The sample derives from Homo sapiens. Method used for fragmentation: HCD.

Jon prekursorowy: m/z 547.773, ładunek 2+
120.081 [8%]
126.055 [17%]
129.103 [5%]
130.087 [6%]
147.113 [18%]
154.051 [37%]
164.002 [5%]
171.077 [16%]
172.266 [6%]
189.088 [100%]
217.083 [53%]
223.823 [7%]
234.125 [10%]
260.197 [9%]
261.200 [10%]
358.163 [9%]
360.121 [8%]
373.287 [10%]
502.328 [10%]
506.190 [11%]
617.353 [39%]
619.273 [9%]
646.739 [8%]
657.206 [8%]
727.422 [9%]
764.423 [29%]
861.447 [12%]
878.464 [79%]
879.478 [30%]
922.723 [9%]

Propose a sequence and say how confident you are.
SENFDELLK
Estimated confidence: 0.99
Other contenders: nothing close

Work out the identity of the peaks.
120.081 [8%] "Imm-F"
126.055 [17%] "none"
129.103 [5%] "y(1)-H2O"
130.087 [6%] "y(1)-NH3"
147.113 [18%] "y(1)"
154.051 [37%] "none"
164.002 [5%] "none"
171.077 [16%] "none"
172.266 [6%] "none"
189.088 [100%] "a(2)"
217.083 [53%] "b(2)"
223.823 [7%] "none"
234.125 [10%] "none"
260.197 [9%] "y(2)"
261.200 [10%] "none"
358.163 [9%] "DEL internal"
360.121 [8%] "none"
373.287 [10%] "y(3)"
502.328 [10%] "y(4)"
506.190 [11%] "ENFD internal"
617.353 [39%] "y(5)"
619.273 [9%] "none"
646.739 [8%] "none"
657.206 [8%] "none"
727.422 [9%] "none"
764.423 [29%] "y(6)"
861.447 [12%] "y(7)-NH3"
878.464 [79%] "y(7)"
879.478 [30%] "none"
922.723 [9%] "none"